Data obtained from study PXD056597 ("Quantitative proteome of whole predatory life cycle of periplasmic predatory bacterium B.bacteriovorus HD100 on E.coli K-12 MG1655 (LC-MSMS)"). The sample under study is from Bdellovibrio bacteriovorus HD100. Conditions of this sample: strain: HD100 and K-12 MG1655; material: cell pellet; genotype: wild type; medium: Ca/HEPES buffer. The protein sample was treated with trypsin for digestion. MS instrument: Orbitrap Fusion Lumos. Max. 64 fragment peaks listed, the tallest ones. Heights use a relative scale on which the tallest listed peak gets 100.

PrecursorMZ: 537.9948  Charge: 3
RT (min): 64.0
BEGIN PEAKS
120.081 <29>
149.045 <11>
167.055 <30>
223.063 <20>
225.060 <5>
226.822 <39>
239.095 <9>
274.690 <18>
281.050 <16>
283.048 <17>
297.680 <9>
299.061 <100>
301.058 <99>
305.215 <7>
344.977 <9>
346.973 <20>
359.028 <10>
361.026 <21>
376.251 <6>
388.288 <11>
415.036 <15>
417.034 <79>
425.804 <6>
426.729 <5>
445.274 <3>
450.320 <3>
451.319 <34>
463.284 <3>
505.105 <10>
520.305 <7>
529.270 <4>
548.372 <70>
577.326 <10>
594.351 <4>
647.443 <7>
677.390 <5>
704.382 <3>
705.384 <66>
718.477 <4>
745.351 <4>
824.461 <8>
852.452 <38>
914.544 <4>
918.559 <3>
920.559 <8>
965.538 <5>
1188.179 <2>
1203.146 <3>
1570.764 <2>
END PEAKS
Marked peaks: F immonium (120.081), y2²⁺ (274.690), whole tag (305.215), b1 (376.251), b2-H2O (445.274), y1 (451.319), b2 (463.284), b3 (520.305), y2 (548.372), b4 (577.326), y3 (647.443), a5 (677.390), b5 (705.384), a6 (824.461), b6 (852.452), b7 (965.538)
Best candidate: [TMTpro]-ASGGQFIVPK[TMTpro]
Est. probability: 99%
Mods: a TMTpro tag on the N-terminus and a TMTpro tag on K10
Elemental formula: C62[13C]14H124N14[15N]4O19
Monoisotopic mass: 1610.9641 Da
Precursor mass error: -1.0 ppm
Bonds covered: 9 of 9
Organism: Bdellovibrio bacteriovorus
Residues whose order the peaks leave open: none